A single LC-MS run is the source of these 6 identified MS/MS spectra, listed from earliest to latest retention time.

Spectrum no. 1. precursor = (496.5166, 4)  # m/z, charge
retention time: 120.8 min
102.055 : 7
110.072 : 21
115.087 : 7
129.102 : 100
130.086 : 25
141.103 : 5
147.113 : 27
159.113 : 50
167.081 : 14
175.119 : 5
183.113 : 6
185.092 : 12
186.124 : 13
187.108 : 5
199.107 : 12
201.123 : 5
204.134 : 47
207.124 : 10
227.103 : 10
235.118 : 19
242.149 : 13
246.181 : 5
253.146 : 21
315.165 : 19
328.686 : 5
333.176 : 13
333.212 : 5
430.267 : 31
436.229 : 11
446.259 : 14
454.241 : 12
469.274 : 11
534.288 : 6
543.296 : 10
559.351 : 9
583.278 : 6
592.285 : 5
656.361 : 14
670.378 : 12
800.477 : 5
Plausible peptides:
1. EVRS[Phospho]PTKAPHLQLIEGK | 0.95
2. EVRSPT[Phospho]KAPHLQLIEGK | 0.05
Modifications: phosphorylation on S4
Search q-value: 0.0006
Source protein: Band 4.1-like protein 2 (EPB41L2, O43491)
Position in protein: 595-611
Peak annotations, taking the likeliest candidate: [(129.10, "y1-H2O"), (204.13, "y2"), (147.11, "y1"), (130.09, "y1-NH3"), (110.07, "immonium H"), (235.12, "int. PH"), (315.17, "y3-H2O"), (446.26, "y4"), (242.15, "int. LQ"), (186.12, "y2-H2O"), (333.18, "y3"), (199.11, "int. PT"), (454.24, "b4-H3PO4"), (670.38, "y6-NH3"), (469.27, "y8²⁺"), (543.30, "b10-H3PO4²⁺"), (207.12, "int. PH-CO"), (559.35, "y5"), (102.06, "a1"), (583.28, "b10-H2O²⁺"), (800.48, "y7"), (187.11, "y2-NH3"), (592.29, "b10²⁺"), (201.12, "a2")]

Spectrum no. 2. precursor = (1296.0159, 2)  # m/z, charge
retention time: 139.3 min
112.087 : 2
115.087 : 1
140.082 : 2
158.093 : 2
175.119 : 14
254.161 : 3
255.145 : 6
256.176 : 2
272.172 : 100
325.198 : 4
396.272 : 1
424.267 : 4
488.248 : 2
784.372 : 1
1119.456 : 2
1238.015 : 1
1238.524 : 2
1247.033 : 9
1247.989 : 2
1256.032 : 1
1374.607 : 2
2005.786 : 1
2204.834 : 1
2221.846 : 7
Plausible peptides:
1. RVS[Phospho]VC[Carbamidomethyl]AETYNPDEEEEDTDPR | 0.90
Modifications: phosphorylation on S3 and carbamidomethylation on C5
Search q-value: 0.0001
Source protein: cAMP-dependent protein kinase type II-alpha regulatory subunit (PRKAR2A, P13861)
Position in protein: 97-117
Peak annotations: [(272.17, "y2"), (175.12, "y1"), (1247.03, "precursor-H3PO4²⁺"), (255.15, "y2-NH3"), (424.27, "b4-H3PO4"), (325.20, "b3-H3PO4"), (254.16, "y2-H2O"), (158.09, "y1-NH3"), (256.18, "b2"), (1374.61, "b12-H3PO4"), (112.09, "immonium R-NH3"), (488.25, "y4"), (1119.46, "y9"), (784.37, "b7-H3PO4"), (2005.79, "b17-H3PO4"), (2204.83, "b18")]

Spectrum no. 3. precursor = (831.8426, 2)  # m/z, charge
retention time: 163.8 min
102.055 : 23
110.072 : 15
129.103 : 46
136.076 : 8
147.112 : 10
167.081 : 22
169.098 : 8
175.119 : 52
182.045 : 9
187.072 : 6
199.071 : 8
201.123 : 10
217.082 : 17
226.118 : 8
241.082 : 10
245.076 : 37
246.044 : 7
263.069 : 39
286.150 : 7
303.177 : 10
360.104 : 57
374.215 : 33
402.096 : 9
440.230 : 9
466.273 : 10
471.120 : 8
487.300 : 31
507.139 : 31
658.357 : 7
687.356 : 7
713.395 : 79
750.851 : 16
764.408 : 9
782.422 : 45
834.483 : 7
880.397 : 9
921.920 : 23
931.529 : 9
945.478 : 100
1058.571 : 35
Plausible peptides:
1. DEDM[Oxidation]LYS[Phospho]PELAQR | 0.99
Modifications: oxidation on M4 and phosphorylation on S7
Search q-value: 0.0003
Source protein: WW domain-binding protein 11 (WBP11, Q9Y2W2)
Position in protein: 231-243
Peak annotations: [(945.48, "y8-H3PO4"), (713.40, "y6"), (360.10, "b3"), (175.12, "y1"), (782.42, "y7-H3PO4"), (263.07, "int. DM[Oxidation]"), (245.08, "b2"), (1058.57, "y9-H3PO4"), (374.22, "y3"), (487.30, "y4"), (507.14, "b4"), (102.06, "immonium E"), (217.08, "a2"), (303.18, "y2"), (880.40, "y7"), (136.08, "immonium Y"), (286.15, "y2-NH3")]

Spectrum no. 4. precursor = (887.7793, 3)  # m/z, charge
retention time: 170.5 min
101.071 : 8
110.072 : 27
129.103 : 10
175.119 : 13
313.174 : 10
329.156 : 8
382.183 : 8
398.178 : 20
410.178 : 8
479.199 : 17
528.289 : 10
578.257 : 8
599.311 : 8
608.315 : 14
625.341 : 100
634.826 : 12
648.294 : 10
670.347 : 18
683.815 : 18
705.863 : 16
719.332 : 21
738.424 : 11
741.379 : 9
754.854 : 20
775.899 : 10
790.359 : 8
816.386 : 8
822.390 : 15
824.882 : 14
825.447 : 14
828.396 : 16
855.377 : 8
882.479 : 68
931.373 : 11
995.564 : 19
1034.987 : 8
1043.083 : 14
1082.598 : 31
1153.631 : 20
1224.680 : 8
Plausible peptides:
1. GSQHS[Phospho]PTRPPVAAAAASLGSLPGPGAAR | 0.98
Modifications: phosphorylation on S5
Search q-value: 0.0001
Source protein: Glucocorticoid-induced transcript 1 protein (GLCCI1, Q86VQ1)
Position in protein: 75-102
Peak annotations: [(625.34, "y7"), (882.48, "y10"), (1082.60, "y12"), (110.07, "immonium H"), (719.33, "b14²⁺"), (1153.63, "y13"), (754.85, "b15²⁺"), (995.56, "y11"), (683.82, "b13²⁺"), (670.35, "b14-H3PO4²⁺"), (479.20, "b5-H3PO4"), (705.86, "b15-H3PO4²⁺"), (608.32, "y7-NH3"), (824.88, "b17-H2O²⁺"), (1043.08, "y23²⁺"), (175.12, "y1"), (634.83, "b13-H3PO4²⁺"), (931.37, "b8"), (738.42, "y8"), (313.17, "y7²⁺"), (648.29, "b12²⁺"), (528.29, "y6"), (741.38, "b16-H3PO4²⁺"), (410.18, "b4"), (382.18, "a4"), (101.07, "immonium Q"), (599.31, "b12-H3PO4²⁺"), (1224.68, "y14")]

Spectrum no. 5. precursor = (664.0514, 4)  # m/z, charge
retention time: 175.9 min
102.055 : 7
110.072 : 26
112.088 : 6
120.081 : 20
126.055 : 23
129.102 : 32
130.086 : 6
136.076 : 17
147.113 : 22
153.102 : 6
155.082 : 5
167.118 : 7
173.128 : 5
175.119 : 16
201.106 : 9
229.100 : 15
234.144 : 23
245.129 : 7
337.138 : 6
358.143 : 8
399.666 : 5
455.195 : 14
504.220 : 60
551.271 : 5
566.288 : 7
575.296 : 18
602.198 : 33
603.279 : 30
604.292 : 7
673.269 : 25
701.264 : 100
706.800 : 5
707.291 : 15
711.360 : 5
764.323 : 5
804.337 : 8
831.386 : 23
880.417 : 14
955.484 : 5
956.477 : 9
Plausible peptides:
1. RS[Phospho]YDVPPPPMEPDHPFYSNISK | 0.90
Modifications: phosphorylation on S2
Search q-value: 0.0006
Peak annotations: [(701.26, "b5"), (504.22, "b4-H3PO4"), (602.20, "b4"), (129.10, "y1-H2O"), (603.28, "b5-H3PO4"), (110.07, "immonium H"), (673.27, "a5"), (234.14, "y2"), (831.39, "y14²⁺"), (147.11, "y1"), (120.08, "immonium F"), (136.08, "immonium Y"), (229.10, "int. PM"), (455.20, "int. PPME"), (201.11, "int. PM-CO"), (358.14, "int. PME"), (245.13, "int. PF"), (604.29, "y10²⁺"), (102.06, "immonium E"), (112.09, "immonium R-NH3"), (130.09, "y1-NH3"), (955.48, "y8"), (711.36, "y6"), (399.67, "b6²⁺")]

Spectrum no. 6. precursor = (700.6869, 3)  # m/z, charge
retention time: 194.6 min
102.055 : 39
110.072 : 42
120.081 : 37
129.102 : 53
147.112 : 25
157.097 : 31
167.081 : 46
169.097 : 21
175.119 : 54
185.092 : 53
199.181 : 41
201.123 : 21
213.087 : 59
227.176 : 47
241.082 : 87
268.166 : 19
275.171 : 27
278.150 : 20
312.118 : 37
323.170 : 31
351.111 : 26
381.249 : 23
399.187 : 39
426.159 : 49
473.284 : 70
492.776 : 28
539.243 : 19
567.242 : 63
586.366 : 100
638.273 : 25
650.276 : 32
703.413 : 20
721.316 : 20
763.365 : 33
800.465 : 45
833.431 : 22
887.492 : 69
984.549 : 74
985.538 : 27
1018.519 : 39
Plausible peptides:
1. ILAT[Phospho]PPQEDAPSVDIANIR | 0.99
Modifications: phosphorylation on T4
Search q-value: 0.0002
Source protein: Transketolase (TKT, P29401)
Position in protein: 284-302
Peak annotations: [(586.37, "y5"), (984.55, "y9"), (473.28, "y4"), (887.49, "y8"), (567.24, "int. PPQED"), (175.12, "y1"), (227.18, "b2"), (800.47, "y7"), (199.18, "a2"), (102.06, "immonium E"), (399.19, "int. PSVD"), (1018.52, "b10-H3PO4"), (323.17, "int. PPQ"), (492.78, "y9²⁺"), (381.25, "b4-H3PO4"), (703.41, "b7-H3PO4")]

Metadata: Source species: Homo sapiens. Digestion protease: trypsin. Precursors were fragmented using HCD; instrument: Q Exactive Plus.